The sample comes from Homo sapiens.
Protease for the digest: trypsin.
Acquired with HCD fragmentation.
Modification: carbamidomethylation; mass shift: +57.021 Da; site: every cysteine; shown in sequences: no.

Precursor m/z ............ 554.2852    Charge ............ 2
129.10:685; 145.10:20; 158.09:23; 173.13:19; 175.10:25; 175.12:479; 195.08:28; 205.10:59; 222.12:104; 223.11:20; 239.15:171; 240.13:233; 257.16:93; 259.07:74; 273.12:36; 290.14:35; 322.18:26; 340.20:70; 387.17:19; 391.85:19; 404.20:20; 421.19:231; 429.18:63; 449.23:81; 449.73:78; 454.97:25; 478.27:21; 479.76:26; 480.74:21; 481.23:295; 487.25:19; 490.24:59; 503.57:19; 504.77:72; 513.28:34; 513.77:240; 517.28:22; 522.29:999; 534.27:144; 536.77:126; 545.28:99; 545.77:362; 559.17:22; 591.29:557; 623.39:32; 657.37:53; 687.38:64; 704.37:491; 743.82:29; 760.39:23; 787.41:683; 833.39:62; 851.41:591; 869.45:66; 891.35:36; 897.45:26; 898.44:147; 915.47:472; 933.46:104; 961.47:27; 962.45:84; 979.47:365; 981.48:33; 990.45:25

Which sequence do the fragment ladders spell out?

For the precursor at m/z 554.2852 in charge state 2+, the neutral mass is 1106.556 Da.

For the y series, read from the C-terminus and start from water plus a proton (19.018):
y1 175.12: +156.10 = R
y2 290.14: +115.02 = D
y3 421.19: +131.05 = M
y4 534.27: +113.08 = L/I
y5 591.29: +57.02 = G
y6 704.37: +113.08 = L/I
y7 851.41: +147.04 = M(+15.99)
y8 979.47: +128.06 = Q
The gap from the last y ion to the whole peptide (MH+) is 128.09, which corresponds to K

From the N-terminus, the b series, with one proton (1.007) as its origin:
b2 257.16: +256.15 = a gap that could be K + Q
b3 404.20: +147.04 = M(+15.99)
b4 517.28: +113.08 = L/I
b6 687.38: +170.10 = a gap that could be A + V, or G + L/I
b8 933.46: +246.08 = a gap that could be D + M
Going from the last b ion to the whole peptide (MH+ minus water): 156.09 = R

Answer: the peptide is KQM[Oxidation]LGIMDR, with calculated mass 1106.558 Da. These steps cannot tell L from I.

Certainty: almost certain
Assignments: parent-CH4SO++ at 522.29; y_7-CH4SO+ at 787.41; y_7+ at 851.41; y_5+ at 591.29; y_6+ at 704.37; y_1+ at 175.12; y_8-CH4SO+ at 915.47; y_8+ at 979.47; parent-NH3++ at 545.77; y_8-H2O++ at 481.23; b_2-NH3+ at 240.13; y_3+ at 421.19; b_2-H2O+ at 239.15; y_4+ at 534.27; b_8+ at 933.46; parent-H2O++ at 545.28; b_2+ at 257.16; y_8-NH3+ at 962.45; b_3-CH4SO+ at 340.20; b_8-CH4SO+ at 869.45; b_6+ at 687.38; y_7-H2O+ at 833.39; y_8++ at 490.24; y_2-NH3+ at 273.12; y_2+ at 290.14; b_6-CH4SO+ at 623.39; y_1-NH3+ at 158.09; b_4+ at 517.28; b_3+ at 404.20; b_3-NH3+ at 387.17